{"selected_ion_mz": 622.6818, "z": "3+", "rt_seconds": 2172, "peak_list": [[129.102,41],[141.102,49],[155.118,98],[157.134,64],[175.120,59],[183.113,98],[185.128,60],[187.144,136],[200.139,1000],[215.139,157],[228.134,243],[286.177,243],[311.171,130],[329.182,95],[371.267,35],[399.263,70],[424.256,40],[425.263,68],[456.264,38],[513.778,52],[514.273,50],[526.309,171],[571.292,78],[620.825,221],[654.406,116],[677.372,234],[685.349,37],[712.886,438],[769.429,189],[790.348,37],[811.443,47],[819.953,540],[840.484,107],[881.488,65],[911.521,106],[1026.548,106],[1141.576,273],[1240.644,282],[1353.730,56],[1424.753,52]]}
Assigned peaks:
y1 +R: 175.120
y3 +HL: 425.263
y4 +T: 526.309
y5 +K: 654.406
y7 +AW: 911.521
y7²⁺: 456.264
y8²⁺ +D: 513.778
y9 +D: 1141.576
y9²⁺: 571.292
y10 +V: 1240.644
y10²⁺: 620.825
y11 +I: 1353.730
y11²⁺: 677.372
y12²⁺ +A: 712.886
y13²⁺ +L: 769.429
y14²⁺ +T: 819.953
b2 +NI: 228.134
b3 +T: 329.182
b8: 840.484
b10 +DA: 1026.548
y14-NH3²⁺: 811.443
b3-H2O: 311.171
b4-H2O: 424.256
a2: 200.139
internal LA-CO: 157.134
internal LA: 185.128
internal IT-CO: 187.144
internal IT: 215.139
internal TLA: 286.177
internal ITLA: 399.263
Match: NITLAIVDDAWKTHLR
Certainty: 0.99
Theoretical neutral mass: 1865.0159 Da
Neutral mass: 1865.024 Da
Residues the ladder does not order: N1-I2, H14-L15

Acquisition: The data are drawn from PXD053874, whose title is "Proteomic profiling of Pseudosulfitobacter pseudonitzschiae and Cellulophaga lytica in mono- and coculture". Organisms in this study: Cellulophaga lytica and Pseudosulfitobacter pseudonitzschiae. The sample: material: cells from agar colonies; medium: RMAR agar (1.2% agar). The protease used was trypsin. The spectra come from Orbitrap Exploris 480, and fragmentation was by HCD.